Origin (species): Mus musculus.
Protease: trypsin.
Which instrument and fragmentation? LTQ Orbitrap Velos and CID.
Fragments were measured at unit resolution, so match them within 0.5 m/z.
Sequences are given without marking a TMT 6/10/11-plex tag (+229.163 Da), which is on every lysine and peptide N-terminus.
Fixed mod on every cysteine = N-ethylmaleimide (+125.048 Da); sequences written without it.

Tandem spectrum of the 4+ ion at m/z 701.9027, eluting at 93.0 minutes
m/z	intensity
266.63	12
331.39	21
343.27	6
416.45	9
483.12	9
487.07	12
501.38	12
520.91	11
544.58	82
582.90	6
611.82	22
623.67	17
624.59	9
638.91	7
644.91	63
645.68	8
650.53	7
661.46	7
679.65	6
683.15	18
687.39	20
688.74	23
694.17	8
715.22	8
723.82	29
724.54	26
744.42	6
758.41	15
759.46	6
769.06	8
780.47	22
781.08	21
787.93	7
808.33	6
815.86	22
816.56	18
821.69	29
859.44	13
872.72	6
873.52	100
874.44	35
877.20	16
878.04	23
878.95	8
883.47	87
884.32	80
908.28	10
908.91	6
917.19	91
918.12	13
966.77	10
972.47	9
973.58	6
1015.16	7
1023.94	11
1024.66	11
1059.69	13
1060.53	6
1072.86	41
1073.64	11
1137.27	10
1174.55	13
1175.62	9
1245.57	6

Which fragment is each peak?
661.46 -> y3 | 331.39 -> y3++ | 520.91 -> y9+++ | 544.58 -> y10+++ | 582.90 -> y11+++ | 917.19 -> y12++ | 611.82 -> y12+++ | 966.77 -> y13++ | 644.91 -> y13+++ | 1023.94 -> y14++ | 683.15 -> y14+++ | 769.06 -> y16+++ | 787.93 -> y17+++ | 821.69 -> y18+++ | 343.27 -> b1 | 501.38 -> b3 | 687.39 -> b4 | 758.41 -> b5 | 972.47 -> b7 | 1174.55 -> b9 | 1245.57 -> b10 | 1072.86 -> b16++ | 1137.27 -> b17++ | 873.52 -> b6 or y11++ | 1059.69 -> y15++ or b8 | 973.58 -> b7 13C | 1175.62 -> b9 13C

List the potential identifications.
1. LTGWADVSDALAELKDEKR (prob. 99%)

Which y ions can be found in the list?
y3, y9, y10, y11, y12, y13, y14, y16, y17 and y18.

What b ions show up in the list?
b1, b3, b4, b5, b7, b9, b10, b16 and b17.

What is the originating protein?
Solute carrier family 2, facilitated glucose transporter member 4 (Slc2a4, P14142), residues 247 to 265.